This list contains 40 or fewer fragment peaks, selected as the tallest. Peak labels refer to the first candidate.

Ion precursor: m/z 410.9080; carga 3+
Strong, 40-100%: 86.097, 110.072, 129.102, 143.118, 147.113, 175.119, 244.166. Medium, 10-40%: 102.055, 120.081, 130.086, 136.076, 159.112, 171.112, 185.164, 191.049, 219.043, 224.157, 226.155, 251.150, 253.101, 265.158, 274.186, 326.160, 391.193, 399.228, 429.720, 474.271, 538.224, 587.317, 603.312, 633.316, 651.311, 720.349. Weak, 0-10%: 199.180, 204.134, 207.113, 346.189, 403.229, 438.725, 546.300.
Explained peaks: 147.113 [y1 +K] | 244.166 [y2 +P] | 438.725 [y7 2+] | 129.102 [y1-H2O] | 130.086 [y1-NH3] | 226.155 [y2-H2O] | 429.720 [y7-H2O 2+] | 86.097 [imm. L/I] | 110.072 [imm. H]
Sequences that fit: {"KILHTAWHPK": "90%"}
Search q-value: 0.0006 | From protein: Serine/threonine-protein phosphatase 2A 55 kDa regulatory subunit B alpha isoform (PPP2R2A, P63151) | Protein's organism: Homo sapiens

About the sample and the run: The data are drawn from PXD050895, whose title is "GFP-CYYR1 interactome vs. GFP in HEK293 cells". Origin (species): Homo sapiens. Sample details: strain: HEK293; material: cell lysate; extract: GFP-Trap affinity pull-down. Protease: trypsin. For these measurements the instrument was Q Exactive HF-X and fragmentation was done by HCD.